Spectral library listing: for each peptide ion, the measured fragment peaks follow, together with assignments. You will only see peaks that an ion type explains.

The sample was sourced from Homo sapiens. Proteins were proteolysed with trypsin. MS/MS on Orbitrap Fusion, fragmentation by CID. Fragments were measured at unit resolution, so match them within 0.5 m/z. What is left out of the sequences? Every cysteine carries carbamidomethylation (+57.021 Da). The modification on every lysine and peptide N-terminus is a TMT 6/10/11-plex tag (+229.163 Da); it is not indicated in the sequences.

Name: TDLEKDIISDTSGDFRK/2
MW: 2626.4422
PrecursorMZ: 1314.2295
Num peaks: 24
662.49 124 y3-NH3
679.44 999 y3
680.33 228 y3 isotope
688.25 93 b4
1021.73 82 y7-H2O
1039.62 826 y7
1040.56 183 y7 isotope
1091.54 262 y15 2+
1149.00 85 y16 2+
1154.65 63 y8
1160.70 495 b6
1161.57 81 b6 isotope
1241.80 268 y9
1273.91 248 b7
1305.20 93 p-H2O 2+
1354.76 176 y10
1386.81 206 b8
1467.87 472 y11
1570.89 66 b10-H2O
1589.00 915 b10
1589.98 183 b10 isotope
1931.04 113 b14-H2O
1948.98 614 b14
1950.09 176 b14 isotope
Conf.: 0.99